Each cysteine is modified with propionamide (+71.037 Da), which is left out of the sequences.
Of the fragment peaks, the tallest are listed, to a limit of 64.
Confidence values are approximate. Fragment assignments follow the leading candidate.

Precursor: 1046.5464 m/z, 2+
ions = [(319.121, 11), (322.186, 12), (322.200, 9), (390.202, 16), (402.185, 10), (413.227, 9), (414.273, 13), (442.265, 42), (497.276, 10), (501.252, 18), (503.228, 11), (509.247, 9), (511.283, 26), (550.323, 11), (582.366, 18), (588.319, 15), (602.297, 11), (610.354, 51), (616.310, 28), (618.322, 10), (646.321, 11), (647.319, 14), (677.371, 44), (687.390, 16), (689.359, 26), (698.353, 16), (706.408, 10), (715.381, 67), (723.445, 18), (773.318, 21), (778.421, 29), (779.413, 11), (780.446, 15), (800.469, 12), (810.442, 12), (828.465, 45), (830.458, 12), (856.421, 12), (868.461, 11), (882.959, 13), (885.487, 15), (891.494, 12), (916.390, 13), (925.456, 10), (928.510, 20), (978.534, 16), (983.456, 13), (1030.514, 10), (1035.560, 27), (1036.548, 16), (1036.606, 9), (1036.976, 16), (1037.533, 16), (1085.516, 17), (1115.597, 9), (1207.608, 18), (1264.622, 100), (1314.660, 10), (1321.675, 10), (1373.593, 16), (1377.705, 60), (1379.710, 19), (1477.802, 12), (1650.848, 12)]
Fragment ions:
- y2 +FR, 322.19
- y6, 677.37
- y7 +T, 778.42
- y8 +L, 891.49
- y9 +S, 978.53
- y10 +G, 1035.56
- y12 +GD, 1207.61
- y13 +G, 1264.62
- y14 +I, 1377.71
- y14++, 689.36
- y16 +CV, 1650.85
- b4, 442.27
- b5 +C, 616.31
- b6 +V, 715.38
- b7 +I, 828.47
- b8 +G, 885.49
- b13, 1314.66
- b6-NH3, 698.35
- b7-H2O, 810.44
- b8-NH3, 868.46
- a4, 414.27
- a5, 588.32
- a7, 800.47
- prec-H2O++, 1037.53
- internal NLCV, 501.25
- internal TNLC, 503.23
Best candidate: ITNLCVIGGDGSLTGANLFR (confidence 50%); else ITNLCVIGGDGSLTGANIFR (confidence 50%)
Mass alone cannot separate the I and L versions.

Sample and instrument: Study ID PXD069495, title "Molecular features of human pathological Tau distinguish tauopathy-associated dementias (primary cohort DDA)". The sample was taken from Homo sapiens. Conditions of this sample: material: cerebral cortex; clinical group: chronic traumatic encephalopathy; extract: sarkosyl-insoluble fraction. Peptides were produced with trypsin as the protease. Acquisition was done on timsTOF Pro.